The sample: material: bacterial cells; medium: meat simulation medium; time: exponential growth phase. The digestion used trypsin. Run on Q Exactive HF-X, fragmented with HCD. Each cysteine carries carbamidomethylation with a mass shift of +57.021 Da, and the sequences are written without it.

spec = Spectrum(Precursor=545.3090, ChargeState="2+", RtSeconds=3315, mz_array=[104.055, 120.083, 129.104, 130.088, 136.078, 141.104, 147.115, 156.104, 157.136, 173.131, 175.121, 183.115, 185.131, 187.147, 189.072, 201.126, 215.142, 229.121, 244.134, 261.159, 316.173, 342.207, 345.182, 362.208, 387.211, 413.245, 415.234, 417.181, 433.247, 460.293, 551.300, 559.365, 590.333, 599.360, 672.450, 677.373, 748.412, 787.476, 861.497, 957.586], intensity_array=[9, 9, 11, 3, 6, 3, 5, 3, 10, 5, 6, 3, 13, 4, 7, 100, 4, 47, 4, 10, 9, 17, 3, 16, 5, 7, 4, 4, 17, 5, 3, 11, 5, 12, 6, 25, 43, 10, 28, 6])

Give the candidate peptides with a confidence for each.
DIIAMLATNK
Assignment confidence: 99%

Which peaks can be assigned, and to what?
M immonium = 104.055, y1-H2O = 129.104, y1-NH3 = 130.088, y1 = 147.115, internal IA-CO = 157.136, internal IA = 185.131, a2 = 201.126, b2 = 229.121, y2-NH3 = 244.134, y2 = 261.159, internal IAM = 316.173, b3 = 342.207, y3-NH3 = 345.182, y3 = 362.208, internal AMLA = 387.211, b4 = 413.245, y4-H2O = 415.234, y4 = 433.247, y6 = 677.373, y7 = 748.412, y8 = 861.497

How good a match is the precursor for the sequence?
By calculation the m/z is 545.3023, which means an error of +12.3 ppm.

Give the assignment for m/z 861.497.
m/z 861.497, ion y8, the last 8 residues (IAMLATNK), charge 1+.

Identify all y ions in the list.
y1, y2, y3, y4, y6, y7 and y8.